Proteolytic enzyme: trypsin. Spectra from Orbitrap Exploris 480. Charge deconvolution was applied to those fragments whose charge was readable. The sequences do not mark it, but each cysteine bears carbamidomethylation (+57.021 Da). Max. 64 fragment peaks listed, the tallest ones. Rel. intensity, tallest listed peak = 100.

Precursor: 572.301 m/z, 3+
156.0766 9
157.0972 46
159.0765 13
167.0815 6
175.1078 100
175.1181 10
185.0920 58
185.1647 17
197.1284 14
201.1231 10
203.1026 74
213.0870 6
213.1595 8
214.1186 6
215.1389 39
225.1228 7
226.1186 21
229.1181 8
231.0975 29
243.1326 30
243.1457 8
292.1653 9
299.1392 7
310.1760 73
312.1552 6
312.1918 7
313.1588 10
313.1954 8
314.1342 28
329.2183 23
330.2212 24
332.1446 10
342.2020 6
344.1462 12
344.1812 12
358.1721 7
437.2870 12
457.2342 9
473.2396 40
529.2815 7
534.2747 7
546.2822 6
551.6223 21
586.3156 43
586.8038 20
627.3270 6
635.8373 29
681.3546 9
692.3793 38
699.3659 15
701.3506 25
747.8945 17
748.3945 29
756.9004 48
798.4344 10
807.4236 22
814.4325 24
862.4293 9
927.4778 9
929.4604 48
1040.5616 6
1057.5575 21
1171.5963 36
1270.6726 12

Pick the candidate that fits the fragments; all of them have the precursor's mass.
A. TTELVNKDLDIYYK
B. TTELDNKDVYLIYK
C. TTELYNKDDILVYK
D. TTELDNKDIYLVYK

The peptide is TTELVNKDLDIYYK (A). In terms of matched b and y ions, the counts are 15 for A, 8 for B, 8 for C and 8 for D.

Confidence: 99%
Peak annotations:
310.1760 y2
473.2396 y3
701.3506 y5
814.4325 y6
929.4604 y7
1057.5575 y8
529.2815 y8++
1171.5963 y9
1270.6726 y10
635.8373 y10++
692.3793 y11++
756.9004 y12++
807.4236 y13++
203.1026 b2
332.1446 b3
292.1653 y2-H2O
627.3270 y10-NH3++
747.8945 y12-H2O++
748.3945 y12-NH3++
185.0920 b2-H2O
314.1342 b3-H2O
175.1078 a2
185.1647 int. LV-CO
201.1231 int. DL-CO
213.0870 int. TE-H2O
213.1595 int. LV
214.1186 int. VN
215.1389 int. EL-CO
225.1228 int. EL-H2O
229.1181 int. DL
231.0975 int. TE
243.1326 int. EL
243.1457 int. NK
342.2020 int. ELV
344.1462 int. DLD
344.1812 int. TEL
358.1721 int. NKD